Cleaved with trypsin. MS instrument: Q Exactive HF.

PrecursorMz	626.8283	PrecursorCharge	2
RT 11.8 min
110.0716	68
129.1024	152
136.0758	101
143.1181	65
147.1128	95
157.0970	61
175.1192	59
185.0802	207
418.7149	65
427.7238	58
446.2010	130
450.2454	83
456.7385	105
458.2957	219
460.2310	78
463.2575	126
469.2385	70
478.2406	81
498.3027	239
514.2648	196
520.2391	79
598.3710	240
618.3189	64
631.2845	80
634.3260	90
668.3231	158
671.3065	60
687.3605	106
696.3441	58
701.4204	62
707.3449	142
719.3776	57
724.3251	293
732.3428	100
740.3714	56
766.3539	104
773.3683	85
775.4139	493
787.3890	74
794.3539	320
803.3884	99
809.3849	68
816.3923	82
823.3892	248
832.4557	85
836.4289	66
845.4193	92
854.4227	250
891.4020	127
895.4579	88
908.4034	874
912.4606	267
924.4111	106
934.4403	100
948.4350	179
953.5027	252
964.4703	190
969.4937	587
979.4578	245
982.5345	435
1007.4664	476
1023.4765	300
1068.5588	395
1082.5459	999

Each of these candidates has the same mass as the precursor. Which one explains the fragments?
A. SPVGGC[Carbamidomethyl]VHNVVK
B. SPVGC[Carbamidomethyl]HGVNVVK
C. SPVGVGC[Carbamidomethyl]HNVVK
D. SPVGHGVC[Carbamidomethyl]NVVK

Which one? D, SPVGHGVC[Carbamidomethyl]NVVK. Matched b and y ions by option: 8 for A, 8 for B, 8 for C and 11 for D.

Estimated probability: 0.99
Assignments: 110.0716 Imm-H; 129.1024 y1-H2O+; 147.1128 y1+; 157.0970 a2+; 450.2454 a5+; 456.7385 y8++; 460.2310 b5-H2O+; 478.2406 b5+; 618.3189 prec-NH3++; 634.3260 b7+; 775.4139 y7+; 794.3539 b8+; 895.4579 y8-NH3+; 908.4034 b9+; 912.4606 y8+; 969.4937 y9+; 1007.4664 b10+; 1068.5588 y10+